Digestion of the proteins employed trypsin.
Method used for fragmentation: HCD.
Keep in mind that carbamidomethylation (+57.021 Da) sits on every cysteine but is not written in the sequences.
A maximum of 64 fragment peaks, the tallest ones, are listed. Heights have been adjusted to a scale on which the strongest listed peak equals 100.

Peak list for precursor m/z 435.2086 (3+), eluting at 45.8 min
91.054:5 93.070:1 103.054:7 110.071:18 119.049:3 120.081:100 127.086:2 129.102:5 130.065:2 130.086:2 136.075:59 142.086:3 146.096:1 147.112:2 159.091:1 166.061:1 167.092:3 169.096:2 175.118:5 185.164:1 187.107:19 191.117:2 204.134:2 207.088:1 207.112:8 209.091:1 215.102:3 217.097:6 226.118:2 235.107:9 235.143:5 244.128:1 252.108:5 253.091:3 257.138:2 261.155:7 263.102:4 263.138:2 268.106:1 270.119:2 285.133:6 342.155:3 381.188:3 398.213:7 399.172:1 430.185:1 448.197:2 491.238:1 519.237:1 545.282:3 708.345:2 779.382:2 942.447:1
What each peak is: 147.112 y(1); 261.155 y(2); 398.213 y(3); 545.282 y(4); 708.345 y(5); 779.382 y(6); 942.447 y(7); 263.102 b(2); 129.102 y(1)-18; 130.086 y(1)-17; 244.128 y(2)-17; 381.188 y(3)-17; 235.107 a(2); 187.107 int(DV-28); 215.102 int(DV); 235.143 int(VY-28); 252.108 int(HN); 257.138 int(FH-28); 263.138 int(VY); 285.133 int(FH); 448.197 int(YFH); 519.237 int(AYFH); 110.071 imm(H); 120.081 imm(F); 136.075 imm(Y)
Peptide candidates:
- FDVYAYFHNK, 0.99
Intensity explained: 79%; Cleavages seen: 8 of 9; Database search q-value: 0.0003; Order not shown by the fragments: F1-D2